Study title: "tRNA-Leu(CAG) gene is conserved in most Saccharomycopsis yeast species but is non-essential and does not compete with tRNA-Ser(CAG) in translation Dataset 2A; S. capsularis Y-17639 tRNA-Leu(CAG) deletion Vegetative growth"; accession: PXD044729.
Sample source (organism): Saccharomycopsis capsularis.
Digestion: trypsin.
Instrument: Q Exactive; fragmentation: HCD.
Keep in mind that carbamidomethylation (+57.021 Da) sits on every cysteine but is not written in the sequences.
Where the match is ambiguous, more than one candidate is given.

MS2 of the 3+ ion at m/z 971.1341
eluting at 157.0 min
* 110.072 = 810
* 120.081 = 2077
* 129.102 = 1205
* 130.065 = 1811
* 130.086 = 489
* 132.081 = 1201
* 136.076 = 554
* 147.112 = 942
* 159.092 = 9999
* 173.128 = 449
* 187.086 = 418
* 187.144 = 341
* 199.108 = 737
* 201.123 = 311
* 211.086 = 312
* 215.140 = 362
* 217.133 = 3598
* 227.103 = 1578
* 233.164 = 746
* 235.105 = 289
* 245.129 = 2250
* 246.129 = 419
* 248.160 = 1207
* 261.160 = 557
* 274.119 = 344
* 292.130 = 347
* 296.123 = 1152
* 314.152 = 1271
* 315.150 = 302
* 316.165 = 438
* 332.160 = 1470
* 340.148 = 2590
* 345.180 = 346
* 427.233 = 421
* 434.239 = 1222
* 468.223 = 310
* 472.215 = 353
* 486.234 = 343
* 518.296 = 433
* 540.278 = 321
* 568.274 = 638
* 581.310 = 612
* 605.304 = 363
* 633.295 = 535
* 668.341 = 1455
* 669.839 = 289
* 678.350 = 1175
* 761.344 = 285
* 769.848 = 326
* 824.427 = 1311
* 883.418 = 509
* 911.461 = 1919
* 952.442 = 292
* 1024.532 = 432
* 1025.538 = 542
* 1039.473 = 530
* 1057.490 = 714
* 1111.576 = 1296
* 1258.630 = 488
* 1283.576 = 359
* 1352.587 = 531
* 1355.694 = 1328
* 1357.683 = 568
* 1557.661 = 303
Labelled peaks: y1+ +K at 147.11 | y2+ +T at 248.16 | y3+ +W at 434.24 | y4+ +F at 581.31 | y5+ +S at 668.34 | y7+ +GV at 824.43 | y8+ +S at 911.46 | y9+ +L at 1024.53 | y10+ +S at 1111.58 | y11+ +F at 1258.63 | y12+ +P at 1355.69 | y12++ at 678.35 | b2+ +LS at 201.12 | b5+ +SE(me)H at 568.27 | b8+ +PFA at 883.42 | b10+ +SS at 1057.49 | b12+ +PE at 1283.58 | y1-H2O+ at 129.10 | y1-NH3+ at 130.09 | y12-NH3++ at 669.84 | b9-H2O+ at 952.44 | b10-H2O+ at 1039.47 | b12-H2O++ at 633.30 | b14-H2O++ at 769.85 | a2+ at 173.13 | a5+ at 540.28 | int. PE-CO at 199.11 | int. PF-CO at 217.13 | int. PE at 227.10 | int. FS at 235.11 | int. PF at 245.13 | int. SW at 274.12 | int. PFA at 316.17 | int. PFS at 332.16 | imm H at 110.07 | imm F at 120.08 | imm W at 159.09 | y9+ iso1 at 1025.54
Match: LSSE(me)HPFASSPESWPFSLSGVSFWTK (prob. 85%)
Modified residues: methylation on E4 | Molecular formula: C137H191N31O40 | Calculated mass: 2910.3865 Da | Matched intensity: 73% | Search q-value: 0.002